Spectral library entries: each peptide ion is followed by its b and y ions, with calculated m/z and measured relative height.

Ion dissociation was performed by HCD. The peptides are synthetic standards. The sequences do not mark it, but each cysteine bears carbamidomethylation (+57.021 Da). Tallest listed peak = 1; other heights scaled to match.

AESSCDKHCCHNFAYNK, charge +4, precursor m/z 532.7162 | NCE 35
x 147.113 h 0.18 assignment y1
x 201.087 h 0.39 assignment b2
x 261.156 h 0.18 assignment y2
x 424.219 h 0.09 assignment y3
x 447.217 h 0.05 assignment y7(2+)
x 495.256 h 0.20 assignment y4
x 527.232 h 0.08 assignment y8(2+)
x 585.238 h 0.15 assignment y13(3+)
x 607.247 h 0.11 assignment y9(2+)
x 614.249 h 0.24 assignment y14(3+)
x 642.325 h 0.10 assignment y5
x 643.259 h 1.00 assignment y15(3+)
x 675.777 h 0.15 assignment y10(2+)
x 686.273 h 0.12 assignment y16(3+)
x 739.824 h 0.06 assignment y11(2+)
x 756.367 h 0.13 assignment y6
x 877.353 h 0.09 assignment y13(2+)

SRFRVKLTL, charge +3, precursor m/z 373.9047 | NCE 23
x 132.102 h 0.47 assignment y1
x 233.150 h 0.17 assignment y2
x 244.140 h 0.01 assignment b2
x 274.159 h 0.06 assignment b4(2+)
x 323.693 h 0.01 assignment b5(2+)
x 387.740 h 0.21 assignment b6(2+)
x 438.787 h 0.02 assignment y7(2+)
x 444.282 h 0.38 assignment b7(2+)
x 494.806 h 1.00 assignment b8(2+)
x 573.397 h 0.02 assignment y5

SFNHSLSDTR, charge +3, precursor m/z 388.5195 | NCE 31
x 175.119 h 0.53 assignment y1
x 235.108 h 0.12 assignment b2
x 276.167 h 0.18 assignment y2
x 391.194 h 0.36 assignment y3
x 408.204 h 0.29 assignment y7(2+)
x 465.225 h 0.15 assignment y8(2+)
x 478.226 h 1.00 assignment y4
x 486.210 h 0.20 assignment b4
x 573.242 h 0.12 assignment b5
x 591.310 h 0.38 assignment y5
x 678.342 h 0.71 assignment y6
x 686.326 h 0.05 assignment b6
x 815.401 h 0.10 assignment y7